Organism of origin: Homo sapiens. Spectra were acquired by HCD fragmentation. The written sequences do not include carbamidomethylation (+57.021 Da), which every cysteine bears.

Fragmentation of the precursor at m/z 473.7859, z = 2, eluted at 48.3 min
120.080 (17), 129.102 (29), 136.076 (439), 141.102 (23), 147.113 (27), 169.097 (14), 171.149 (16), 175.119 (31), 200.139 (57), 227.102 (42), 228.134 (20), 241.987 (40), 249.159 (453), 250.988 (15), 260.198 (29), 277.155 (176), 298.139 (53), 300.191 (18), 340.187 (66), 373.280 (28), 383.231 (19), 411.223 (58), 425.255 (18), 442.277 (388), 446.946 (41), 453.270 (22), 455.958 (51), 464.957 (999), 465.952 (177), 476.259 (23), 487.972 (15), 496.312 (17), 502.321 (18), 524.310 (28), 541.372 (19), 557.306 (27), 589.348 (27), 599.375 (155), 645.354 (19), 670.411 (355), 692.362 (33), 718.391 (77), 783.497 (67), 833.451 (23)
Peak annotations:
  147.113 y1
  260.198 y2
  373.280 y3
  502.321 y4
  599.375 y5
  300.191 y5^2
  670.411 y6
  783.497 y7
  277.155 b2
  129.102 y1-18
  249.159 a2
  141.102 internal-AP-28
  169.097 internal-AP
  227.102 internal-PE
  298.139 internal-APE
  340.187 internal-PEI
  411.223 internal-LAPE
  453.270 internal-PEIL
  136.076 immonium Y
Suggested sequence: YLAPEILK
Probability: 0.99
Chemical formula: C46H75N9O12
Mass error: +3.9 ppm
Taxon: Homo sapiens
Precursor neutral mass: 945.557 Da
Order not fixed by the main ion series: none